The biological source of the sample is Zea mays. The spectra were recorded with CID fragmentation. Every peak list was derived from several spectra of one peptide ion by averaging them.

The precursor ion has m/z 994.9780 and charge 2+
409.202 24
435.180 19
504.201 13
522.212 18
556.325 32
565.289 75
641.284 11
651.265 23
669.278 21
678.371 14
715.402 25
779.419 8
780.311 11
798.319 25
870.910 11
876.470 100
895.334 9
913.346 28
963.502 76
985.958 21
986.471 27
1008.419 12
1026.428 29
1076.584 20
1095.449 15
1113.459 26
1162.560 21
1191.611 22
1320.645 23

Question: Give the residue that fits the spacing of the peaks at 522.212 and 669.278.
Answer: The gap amounts to 147.066; the matching residue is phenylalanine (F) at residue mass 147.068.

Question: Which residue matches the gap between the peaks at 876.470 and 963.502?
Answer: Between the peaks lies a gap of 87.032, matching serine (S), for which the residue mass is 87.032.

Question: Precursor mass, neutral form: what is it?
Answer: Result 1987.941 Da; calc: (m/z − 1.00728) × 2.

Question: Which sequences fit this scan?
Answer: FTADSFEDLSPTIGVDFK
Chance of being right: 99%

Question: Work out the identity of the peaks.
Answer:
876.470: y(8)
963.502: y(9)
565.289: y(5)
1026.428: b(9)
913.346: b(8)
986.471: parent-H2O++ isotope
1113.459: b(10)
798.319: b(7)
409.202: y(3)
1320.645: y(12)
651.265: b(6)-H2O
1191.611: y(11)
669.278: b(6)
985.958: parent-H2O++
1076.584: y(10)
435.180: b(4)
522.212: b(5)
1095.449: b(10)-H2O
678.371: y(6)
504.201: b(5)-H2O
1008.419: b(9)-H2O
780.311: b(7)-H2O
870.910: y(16)++
641.284: a(6)
895.334: b(8)-H2O
779.419: y(7)